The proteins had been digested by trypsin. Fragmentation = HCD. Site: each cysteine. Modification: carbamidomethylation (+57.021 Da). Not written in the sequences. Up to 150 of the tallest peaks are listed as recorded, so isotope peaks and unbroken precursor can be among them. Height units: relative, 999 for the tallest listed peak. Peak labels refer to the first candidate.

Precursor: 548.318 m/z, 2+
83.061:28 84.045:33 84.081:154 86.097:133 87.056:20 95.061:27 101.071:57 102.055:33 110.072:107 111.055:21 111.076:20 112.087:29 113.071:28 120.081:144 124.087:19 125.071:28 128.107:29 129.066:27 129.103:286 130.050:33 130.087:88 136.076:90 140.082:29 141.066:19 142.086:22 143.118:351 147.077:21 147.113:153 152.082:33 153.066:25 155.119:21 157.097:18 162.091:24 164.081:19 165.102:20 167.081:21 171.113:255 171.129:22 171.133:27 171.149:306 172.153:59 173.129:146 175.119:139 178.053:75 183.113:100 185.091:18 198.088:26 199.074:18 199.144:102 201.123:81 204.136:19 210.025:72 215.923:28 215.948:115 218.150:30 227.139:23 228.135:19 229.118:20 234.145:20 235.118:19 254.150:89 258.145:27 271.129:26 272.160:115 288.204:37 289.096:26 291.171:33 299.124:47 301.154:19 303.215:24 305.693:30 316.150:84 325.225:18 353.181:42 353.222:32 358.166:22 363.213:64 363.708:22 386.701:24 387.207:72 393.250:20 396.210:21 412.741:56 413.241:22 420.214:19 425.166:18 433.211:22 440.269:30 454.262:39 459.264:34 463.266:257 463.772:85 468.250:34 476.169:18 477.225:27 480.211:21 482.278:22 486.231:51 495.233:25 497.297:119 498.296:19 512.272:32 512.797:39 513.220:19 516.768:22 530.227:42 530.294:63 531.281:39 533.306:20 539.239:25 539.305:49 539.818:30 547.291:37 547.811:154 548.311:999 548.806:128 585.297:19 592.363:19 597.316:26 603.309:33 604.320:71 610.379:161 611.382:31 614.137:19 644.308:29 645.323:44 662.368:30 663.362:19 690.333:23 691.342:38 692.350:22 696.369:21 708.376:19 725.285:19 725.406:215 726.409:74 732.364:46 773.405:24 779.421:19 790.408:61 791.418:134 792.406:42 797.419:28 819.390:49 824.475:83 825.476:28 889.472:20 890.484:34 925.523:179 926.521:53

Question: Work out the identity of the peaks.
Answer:
mz,ion
147.11,y1
303.22,y2
440.27,y3
497.30,y4
610.38,y5
305.69,y5++
725.41,y6
824.48,y7
412.74,y7++
925.52,y8
463.27,y8++
512.80,y9++
171.11,b2
272.16,b3
129.10,y1-H2O
130.09,y1-NH3
708.38,y6-NH3
454.26,y8-H2O++
254.15,b3-H2O
353.22,b4-H2O
468.25,b5-H2O
143.12,a2
316.15,int(TVD)
84.08,imm K-NH3
86.10,imm L/I
110.07,imm H
112.09,imm R-NH3
111.08,imm H iso1
413.24,y7++ iso1
463.77,y8++ iso1
498.30,y4 iso1
611.38,y5 iso1
726.41,y6 iso1
825.48,y7 iso1
926.52,y8 iso1

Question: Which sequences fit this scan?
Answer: AVTVDLGHRK (very high, 99%)

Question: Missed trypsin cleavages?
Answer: missed=1; after R9.